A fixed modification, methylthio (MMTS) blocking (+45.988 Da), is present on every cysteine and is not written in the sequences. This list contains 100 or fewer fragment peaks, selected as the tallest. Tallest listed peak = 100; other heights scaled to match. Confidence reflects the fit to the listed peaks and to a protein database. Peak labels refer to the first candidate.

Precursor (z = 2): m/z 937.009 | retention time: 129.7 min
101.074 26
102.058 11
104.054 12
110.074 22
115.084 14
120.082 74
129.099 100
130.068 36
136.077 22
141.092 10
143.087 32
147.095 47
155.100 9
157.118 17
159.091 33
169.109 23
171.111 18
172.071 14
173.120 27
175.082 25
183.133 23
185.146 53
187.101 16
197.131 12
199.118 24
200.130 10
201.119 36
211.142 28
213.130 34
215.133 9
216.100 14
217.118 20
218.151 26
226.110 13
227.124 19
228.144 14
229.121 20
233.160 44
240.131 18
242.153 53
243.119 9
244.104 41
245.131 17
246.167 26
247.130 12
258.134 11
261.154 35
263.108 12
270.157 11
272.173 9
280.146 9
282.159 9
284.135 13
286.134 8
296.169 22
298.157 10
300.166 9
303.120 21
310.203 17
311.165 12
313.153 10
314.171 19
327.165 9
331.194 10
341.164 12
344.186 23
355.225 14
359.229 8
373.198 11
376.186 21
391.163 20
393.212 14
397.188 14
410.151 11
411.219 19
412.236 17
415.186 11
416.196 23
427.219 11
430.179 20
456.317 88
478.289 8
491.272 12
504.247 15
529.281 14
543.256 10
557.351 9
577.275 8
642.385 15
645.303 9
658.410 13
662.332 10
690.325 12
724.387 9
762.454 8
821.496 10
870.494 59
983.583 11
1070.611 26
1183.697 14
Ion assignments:
Imm-F	120.08
Imm-W	159.09
b3+	376.19
int FDQ	391.16
int PDTT	415.19
int LPDT	427.22
y4+	456.32
b4+	504.25
int DQWL	543.26
y6+	658.41
a5+	662.33
b5+	690.33
y8+	870.49
y9+	983.58
y10+	1070.61
y11+	1183.70
Interpretation: LFDQWLSLPDTTPLVK
Estimated probability: 99%
Cleavages seen: 8 of 15
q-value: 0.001
From protein: EF-hand domain-containing protein (KY290_025766, A0ABQ7UWK0)
Organism: Solanum tuberosum
Precursor neutral mass: 1872.003 Da

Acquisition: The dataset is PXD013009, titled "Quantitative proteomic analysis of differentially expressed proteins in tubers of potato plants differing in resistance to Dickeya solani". In terms of species, the sample is from Solanum tuberosum. enzyme=trypsin. Data acquired on Q Exactive.